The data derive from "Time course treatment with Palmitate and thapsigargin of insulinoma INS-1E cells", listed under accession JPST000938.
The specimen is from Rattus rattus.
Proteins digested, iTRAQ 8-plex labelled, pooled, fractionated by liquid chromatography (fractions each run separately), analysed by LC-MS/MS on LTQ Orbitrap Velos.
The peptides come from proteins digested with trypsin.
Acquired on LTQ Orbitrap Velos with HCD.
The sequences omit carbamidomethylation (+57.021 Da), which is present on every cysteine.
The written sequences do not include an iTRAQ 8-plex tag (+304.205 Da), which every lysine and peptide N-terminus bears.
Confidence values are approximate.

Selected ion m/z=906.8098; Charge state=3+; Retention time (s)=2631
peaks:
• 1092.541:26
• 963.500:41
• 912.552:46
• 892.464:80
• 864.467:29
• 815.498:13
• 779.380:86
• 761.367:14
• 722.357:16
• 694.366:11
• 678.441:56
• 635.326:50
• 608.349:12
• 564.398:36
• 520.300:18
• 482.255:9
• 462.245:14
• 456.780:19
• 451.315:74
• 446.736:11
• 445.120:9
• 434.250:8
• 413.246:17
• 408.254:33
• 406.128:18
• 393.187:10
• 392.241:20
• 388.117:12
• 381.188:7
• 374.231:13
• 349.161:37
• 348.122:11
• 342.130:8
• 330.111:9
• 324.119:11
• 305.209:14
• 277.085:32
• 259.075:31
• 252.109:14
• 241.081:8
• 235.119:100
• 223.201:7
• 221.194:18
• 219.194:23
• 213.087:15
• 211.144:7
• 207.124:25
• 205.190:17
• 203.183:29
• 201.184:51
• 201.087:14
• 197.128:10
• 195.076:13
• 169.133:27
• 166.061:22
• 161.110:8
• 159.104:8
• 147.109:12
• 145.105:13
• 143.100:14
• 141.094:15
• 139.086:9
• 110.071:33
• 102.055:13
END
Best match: SQDSGIAEM[Oxidation]EELPVPHNIK
Confidence in the match: 0.99
Calculated mass: 2717.4156 Da; Mass error: -2.9 ppm; Matched intensity: 73%; Backbone bonds with an ion: 13 of 18; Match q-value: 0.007; Neutral mass: 2717.408 Da; Order not fixed by the main ion series: M9-V14
What each peak is: 451.315 [y1+], 564.398 [y2+], 678.441 [y3+], 815.498 [y4+], 408.254 [y4++], 912.552 [y5+], 456.780 [y5++], 392.241 [b1+], 520.300 [b2+], 635.326 [b3+], 722.357 [b4+], 779.380 [b5+], 892.464 [b6+], 963.500 [b7+], 1092.541 [b8+], 761.367 [b5-H2O+], 694.366 [a4+], 864.467 [a6+], 169.133 [int PV-CO], 197.128 [int PV], 201.087 [int AE], 207.124 [int PH-CO], 211.144 [int LP], 235.119 [int PH], 252.109 [int HN], 259.075 [int EM[Oxidation]-H2O], 277.085 [int EM[Oxidation]], 330.111 [int AEM[Oxidation]-H2O], 348.122 [int AEM[Oxidation]], 349.161 [int PHN], 388.117 [int EM[Oxidation]E-H2O], 406.128 [int EM[Oxidation]E], 462.245 [int PHNI], 102.055 [imm(E)], 110.071 [imm(H)], 305.209 [intact tag]